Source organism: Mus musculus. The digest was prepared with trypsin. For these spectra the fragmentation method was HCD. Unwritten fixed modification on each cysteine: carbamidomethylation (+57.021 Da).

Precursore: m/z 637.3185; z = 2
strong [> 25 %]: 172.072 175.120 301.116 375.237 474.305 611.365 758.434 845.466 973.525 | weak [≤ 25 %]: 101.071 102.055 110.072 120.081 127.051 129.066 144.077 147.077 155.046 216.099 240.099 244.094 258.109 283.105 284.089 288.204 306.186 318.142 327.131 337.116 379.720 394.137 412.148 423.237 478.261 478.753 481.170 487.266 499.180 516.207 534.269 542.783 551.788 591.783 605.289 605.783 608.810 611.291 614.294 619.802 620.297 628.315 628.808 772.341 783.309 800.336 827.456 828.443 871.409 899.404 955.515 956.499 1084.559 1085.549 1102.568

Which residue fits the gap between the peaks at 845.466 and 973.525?
The gap equals 128.059 and corresponds to glutamine (Q), which has a residue mass of 128.059.

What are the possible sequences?
* GNEQSFHVSLR (confidence 99%)

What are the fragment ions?
175.120 [y1+]; 288.204 [y2+]; 375.237 [y3+]; 474.305 [y4+]; 611.365 [y5+]; 306.186 [y5++]; 758.434 [y6+]; 379.720 [y6++]; 845.466 [y7+]; 423.237 [y7++]; 973.525 [y8+]; 487.266 [y8++]; 1102.568 [y9+]; 551.788 [y9++]; 608.810 [y10++]; 172.072 [b2+]; 301.116 [b3+]; 516.207 [b5+]; 800.336 [b7+]; 899.404 [b8+]; 827.456 [y7-H2O+]; 828.443 [y7-NH3+]; 955.515 [y8-H2O+]; 956.499 [y8-NH3+]; 478.261 [y8-H2O++]; 478.753 [y8-NH3++]; 1084.559 [y9-H2O+]; 1085.549 [y9-NH3+]; 542.783 [y9-H2O++]; 155.046 [b2-NH3+]; 283.105 [b3-H2O+]; 284.089 [b3-NH3+]; 412.148 [b4-NH3+]; 499.180 [b5-NH3+]; 783.309 [b7-NH3+]; 144.077 [a2+]; 772.341 [a7+]; 871.409 [a8+]; 628.315 [prec-H2O++]; 628.808 [prec-NH3++]; 216.099 [int. QS]; 240.099 [int. EQ-H2O]; 244.094 [int. NE]; 258.109 [int. EQ]; 101.071 [imm Q]; 102.055 [imm E]; 110.072 [imm H]; 120.081 [imm F]